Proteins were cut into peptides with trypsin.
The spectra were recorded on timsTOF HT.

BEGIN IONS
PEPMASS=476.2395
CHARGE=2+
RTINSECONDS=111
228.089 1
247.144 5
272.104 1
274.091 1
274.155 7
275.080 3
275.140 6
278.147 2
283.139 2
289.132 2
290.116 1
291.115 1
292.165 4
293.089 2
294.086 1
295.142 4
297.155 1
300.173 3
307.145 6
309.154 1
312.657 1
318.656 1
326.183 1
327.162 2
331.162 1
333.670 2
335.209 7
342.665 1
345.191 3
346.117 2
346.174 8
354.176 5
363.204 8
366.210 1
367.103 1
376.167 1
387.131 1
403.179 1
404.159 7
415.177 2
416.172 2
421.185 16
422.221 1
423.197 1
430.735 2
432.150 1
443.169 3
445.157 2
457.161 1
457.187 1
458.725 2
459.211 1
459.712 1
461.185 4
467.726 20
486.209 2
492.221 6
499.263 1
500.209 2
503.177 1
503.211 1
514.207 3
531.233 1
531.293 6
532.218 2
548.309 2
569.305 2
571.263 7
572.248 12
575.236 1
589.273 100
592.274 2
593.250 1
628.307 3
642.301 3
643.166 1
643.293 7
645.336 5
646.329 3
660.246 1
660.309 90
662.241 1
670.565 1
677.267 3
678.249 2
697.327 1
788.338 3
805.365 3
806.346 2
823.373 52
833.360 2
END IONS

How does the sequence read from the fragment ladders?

Precursor m/z 476.2395 at 2+ works out to 950.464 Da neutral mass.

Series: y; read from: C-terminus; start: water plus a proton (19.018):
y2 307.145: +288.127 = a gap, perhaps C(+57.02) + K
y3 421.185: +114.040 = N
y4 492.221: +71.036 = A
y5 589.273: +97.052 = P
y6 660.309: +71.036 = A
y7 823.373: +163.064 = Y
Difference between MH+ and the last y ion: 128.10 = K

The b series is read from the N-terminus and starts from a proton (1.007):
b2 292.165: +291.158 = a gap, perhaps K + Y
b3 363.204: +71.039 = A
b5 531.293: +168.089 = a gap, perhaps A + P
b6 645.336: +114.043 = N
b7 805.365: +160.029 = C(+57.02)
Interval from the last b ion to the full peptide (MH+ less H2O): 128.10 = K

KYAPANC(+57.02)K, calculated mass 950.464 Da, is the peptide that was matched.

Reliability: very high
Matched peaks: {"b2-18": 274.155, "int(NC(+57.02))": 275.080, "b2-17": 275.140, "int(PAN)": 283.139, "y2-18": 289.132, "y2-17": 290.116, "b2": 292.165, "y5^2": 295.142, "y2": 307.145, "a3": 335.209, "b3-18": 345.191, "int(ANC(+57.02))": 346.117, "b3-17": 346.174, "int(APAN)": 354.176, "b3": 363.204, "b7^2": 403.179, "y3-17": 404.159, "y3": 421.185, "int(PANC(+57.02))": 443.169, "parent-17^2": 467.726, "y4": 492.221, "b5": 531.293, "y5-17": 572.248, "y5": 589.273, "b6-17": 628.307, "y6-17": 643.293, "b6": 645.336, "y6": 660.309, "b7-17": 788.338, "b7": 805.365, "y7-17": 806.346, "y7": 823.373}